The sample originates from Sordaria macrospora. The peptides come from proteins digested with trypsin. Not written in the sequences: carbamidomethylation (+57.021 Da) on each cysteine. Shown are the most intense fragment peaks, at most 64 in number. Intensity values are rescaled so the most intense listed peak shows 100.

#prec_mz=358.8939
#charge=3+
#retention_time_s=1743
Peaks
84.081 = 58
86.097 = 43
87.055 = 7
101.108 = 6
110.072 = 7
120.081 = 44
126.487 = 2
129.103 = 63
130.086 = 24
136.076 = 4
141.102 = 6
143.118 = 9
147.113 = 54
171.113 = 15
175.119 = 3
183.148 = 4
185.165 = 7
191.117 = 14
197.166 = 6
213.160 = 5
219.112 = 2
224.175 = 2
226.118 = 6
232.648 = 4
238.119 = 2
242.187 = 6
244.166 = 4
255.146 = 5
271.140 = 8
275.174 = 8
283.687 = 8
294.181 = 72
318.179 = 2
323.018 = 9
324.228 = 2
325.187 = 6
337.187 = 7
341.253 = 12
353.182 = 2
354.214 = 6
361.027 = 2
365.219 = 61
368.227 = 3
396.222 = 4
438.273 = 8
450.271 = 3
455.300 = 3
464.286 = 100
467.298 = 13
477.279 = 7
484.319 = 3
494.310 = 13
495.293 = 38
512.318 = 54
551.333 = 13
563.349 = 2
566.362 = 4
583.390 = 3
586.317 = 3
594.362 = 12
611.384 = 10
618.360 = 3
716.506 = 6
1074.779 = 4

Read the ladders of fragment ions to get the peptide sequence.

Precursor record: m/z 358.8939 | charge 3+ | neutral mass 1073.660 Da.

Starting from water plus a proton (19.018), the y series reads from the C-terminus:
y1 147.113: +128.095 = K
y2 294.181: +147.068 = F
y3 365.219: +71.038 = A
y4 464.286: +99.067 = V
y5 563.349: +99.063 = V
From the final y ion to the whole peptide (MH+): 511.32 = a gap that this step does not resolve

b series (read from the N-terminus; start 1.007, a proton):
b2 242.187: +241.180 = maybe K + L/I; order not shown
b3 341.253: +99.066 = V
b4 455.300: +114.047 = N
b5 512.318: +57.018 = G
b6 611.384: +99.066 = V

Sequence with mass gaps: [gap 241.180]VNGVVAFK.

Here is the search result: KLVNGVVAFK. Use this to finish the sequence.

Gap 241.180 -> KL (241.179)
Its calculated mass is 1073.660 Da, and the precursor gives 1073.660.

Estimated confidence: 0.99
Matched peaks:
y1: 147.11
y2: 294.18
y3: 365.22
y4: 464.29
y4++: 232.65
y5: 563.35
b2: 242.19
b3: 341.25
b4: 455.30
b5: 512.32
b6: 611.38
y1-H2O: 129.10
y1-NH3: 130.09
b2-H2O: 224.18
b3-NH3: 324.23
b4-NH3: 438.27
b5-H2O: 494.31
b5-NH3: 495.29
b6-NH3: 594.36
a1: 101.11
a6: 583.39
VA-CO internal: 143.12
VA internal: 171.11
LV-CO internal: 185.17
AF-CO internal: 191.12
LV internal: 213.16
AF internal: 219.11
VNG internal: 271.14
VAF internal: 318.18
imm. K-NH3: 84.08
imm. L/I: 86.10
imm. N: 87.06
imm. F: 120.08